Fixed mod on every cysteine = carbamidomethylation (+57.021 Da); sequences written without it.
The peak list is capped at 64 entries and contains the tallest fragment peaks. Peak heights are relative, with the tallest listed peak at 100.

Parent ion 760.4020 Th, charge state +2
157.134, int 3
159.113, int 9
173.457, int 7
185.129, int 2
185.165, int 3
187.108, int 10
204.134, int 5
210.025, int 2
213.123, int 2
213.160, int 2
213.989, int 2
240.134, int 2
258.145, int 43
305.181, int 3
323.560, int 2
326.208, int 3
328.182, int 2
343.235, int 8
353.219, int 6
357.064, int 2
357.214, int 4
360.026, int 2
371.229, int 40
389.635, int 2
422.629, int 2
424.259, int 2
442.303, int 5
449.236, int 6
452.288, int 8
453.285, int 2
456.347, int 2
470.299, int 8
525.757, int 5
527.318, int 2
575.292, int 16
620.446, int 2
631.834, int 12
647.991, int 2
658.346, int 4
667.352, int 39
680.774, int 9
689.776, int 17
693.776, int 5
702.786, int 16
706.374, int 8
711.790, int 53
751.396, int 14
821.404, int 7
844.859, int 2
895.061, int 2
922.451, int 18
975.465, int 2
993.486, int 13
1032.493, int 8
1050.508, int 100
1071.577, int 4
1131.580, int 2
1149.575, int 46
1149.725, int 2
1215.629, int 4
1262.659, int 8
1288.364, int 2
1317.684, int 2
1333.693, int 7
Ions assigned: 204.134 y(2) +GK, 305.181 y(3) +T, 449.236 y(5) +GS, 706.374 y(7) +KE, 821.404 y(8) +D, 922.451 y(9) +T, 993.486 y(10) +A, 1050.508 y(11) +G, 525.757 y(11)^2+, 1149.575 y(12) +V, 575.292 y(12)^2+, 1262.659 y(13) +L, 631.834 y(13)^2+, 1333.693 y(14) +A, 667.352 y(14)^2+, 187.108 b(2) +SV, 258.145 b(3) +A, 371.229 b(4) +L, 470.299 b(5) +V, 527.318 b(6) +G, 1071.577 b(11), 1215.629 b(13) +GS, 1032.493 y(11)-H2O, 658.346 y(14)-H2O^2+, 240.134 b(3)-H2O, 353.219 b(4)-H2O, 452.288 b(5)-H2O, 159.113 a(2), 343.235 a(4), 442.303 a(5), 751.396 precursor-H2O^2+, 157.134 internal-AL-CO, 185.129 internal-AL, 185.165 internal-LV-CO, 213.160 internal-LV
Candidate sequences:
* SVALVGATDKEGSTGK (confidence 0.99)
Mods: none
Calculated mass: 1518.7890 Da
Error: +0.3 ppm
Intensity explained: 75%
Backbone bonds with an ion: 11 of 15
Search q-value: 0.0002
Order not shown by the fragments: S1-V2, K10-E11, G12-S13, G15-K16

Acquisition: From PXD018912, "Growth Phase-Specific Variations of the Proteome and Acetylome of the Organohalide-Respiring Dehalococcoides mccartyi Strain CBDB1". Sample from Dehalococcoides mccartyi CBDB1. The study examines how the proteome and the lysine acetylome of the organohalide-respiring bacterium Dehalococcoides mccartyi strain CBDB1 change across growth phases when it grows on 1,2,3-trichlorobenzene. Triplicate cultures were harvested in exponential and stationary phase. A second experiment also covered the inoculum and a control culture without electron acceptor, alongside transcript quantification of reductive dehalogenase genes. Sample conditions: strain: CBDB1; material: cells; medium: carbonate-buffered synthetic medium with acetate, hydrogen and 1,2,3-trichlorobenzene. The peptides result from digestion with trypsin.